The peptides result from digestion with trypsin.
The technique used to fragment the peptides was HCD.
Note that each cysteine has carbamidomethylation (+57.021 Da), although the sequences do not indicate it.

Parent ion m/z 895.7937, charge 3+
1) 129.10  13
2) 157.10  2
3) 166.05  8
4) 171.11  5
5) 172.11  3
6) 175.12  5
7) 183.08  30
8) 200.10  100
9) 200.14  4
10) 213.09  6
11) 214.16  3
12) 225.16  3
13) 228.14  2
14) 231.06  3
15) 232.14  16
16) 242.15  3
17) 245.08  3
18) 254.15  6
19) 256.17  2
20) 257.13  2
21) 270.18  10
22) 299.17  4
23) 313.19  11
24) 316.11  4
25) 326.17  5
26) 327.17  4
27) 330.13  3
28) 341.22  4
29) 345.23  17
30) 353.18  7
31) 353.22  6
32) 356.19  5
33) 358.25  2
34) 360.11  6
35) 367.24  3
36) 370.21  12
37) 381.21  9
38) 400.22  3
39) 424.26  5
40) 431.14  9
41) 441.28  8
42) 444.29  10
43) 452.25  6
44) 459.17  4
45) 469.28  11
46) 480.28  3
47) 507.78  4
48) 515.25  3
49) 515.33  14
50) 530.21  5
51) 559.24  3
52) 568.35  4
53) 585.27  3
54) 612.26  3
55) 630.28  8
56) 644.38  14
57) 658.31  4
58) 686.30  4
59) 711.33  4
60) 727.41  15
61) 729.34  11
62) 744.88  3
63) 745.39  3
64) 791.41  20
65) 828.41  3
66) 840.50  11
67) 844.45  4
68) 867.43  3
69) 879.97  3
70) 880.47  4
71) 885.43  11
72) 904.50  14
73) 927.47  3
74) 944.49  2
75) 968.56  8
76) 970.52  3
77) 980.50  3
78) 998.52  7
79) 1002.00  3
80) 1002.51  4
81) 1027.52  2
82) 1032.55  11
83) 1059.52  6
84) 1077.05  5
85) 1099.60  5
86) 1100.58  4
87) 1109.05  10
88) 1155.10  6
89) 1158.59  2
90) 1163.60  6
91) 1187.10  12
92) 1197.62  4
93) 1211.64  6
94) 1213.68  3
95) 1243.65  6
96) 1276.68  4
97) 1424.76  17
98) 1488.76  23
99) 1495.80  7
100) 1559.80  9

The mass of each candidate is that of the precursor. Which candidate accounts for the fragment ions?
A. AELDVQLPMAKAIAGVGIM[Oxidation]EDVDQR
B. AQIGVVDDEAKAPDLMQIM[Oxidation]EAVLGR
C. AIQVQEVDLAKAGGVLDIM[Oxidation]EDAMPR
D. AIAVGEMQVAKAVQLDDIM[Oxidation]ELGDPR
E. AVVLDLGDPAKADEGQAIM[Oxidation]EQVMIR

AQIGVVDDEAKAPDLMQIM[Oxidation]EAVLGR, labeled B. Count the b and y ions that match: 2 for A, 29 for B, 3 for C, 2 for D and 4 for E.

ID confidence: 99%
Ions assigned:
* 129.10 = int. GV-CO
* 157.10 = int. GV
* 171.11 = int. IG
* 172.11 = a2
* 175.12 = y1
* 183.08 = b2-NH3
* 200.10 = b2
* 200.14 = int. AK
* 213.09 = int. PD
* 214.16 = int. QI-CO
* 231.06 = int. DD
* 232.14 = y2
* 242.15 = int. QI
* 245.08 = int. DE
* 256.17 = int. GVV
* 270.18 = int. IGV
* 299.17 = int. QIG
* 313.19 = b3
* 316.11 = int. DEA
* 326.17 = int. PDL
* 330.13 = int. VDD
* 341.22 = int. AVLG
* 345.23 = y3
* 353.18 = b4-NH3
* 360.11 = int. DDE
* 370.21 = b4
* 400.22 = int. EAKA
* 431.14 = int. DDEA
* 441.28 = a5
* 444.29 = y4
* 452.25 = b5-NH3
* 459.17 = int. VDDE
* 469.28 = b5
* 507.78 = y9-H2O^2
* 515.33 = y5
* 568.35 = b6
* 585.27 = int. PDLMQ
* 644.38 = y6
* 727.41 = y7-CH4SO
* 744.88 = y13^2
* 745.39 = y13^2 isotope
* 791.41 = y7
* 840.50 = y8-CH4SO
* 844.45 = y15^2
* 879.97 = y16^2
* 880.47 = y16^2 isotope
* 904.50 = y8
* 944.49 = y17^2
* 968.56 = y9-CH4SO
* 1002.00 = y18^2
* 1002.51 = y18^2 isotope
* 1027.52 = y19-CH4SO^2
* 1032.55 = y9
* 1059.52 = y19^2
* 1077.05 = y20-CH4SO^2
* 1099.60 = y10-CH4SO
* 1109.05 = y20^2
* 1155.10 = y22-CH4SO^2
* 1158.59 = y21^2
* 1163.60 = y10
* 1187.10 = y22^2
* 1197.62 = b12
* 1211.64 = y23-CH4SO^2
* 1243.65 = y23^2
* 1276.68 = y11
* 1424.76 = y13-CH4SO
* 1488.76 = y13
* 1495.80 = y14-CH4SO
* 1559.80 = y14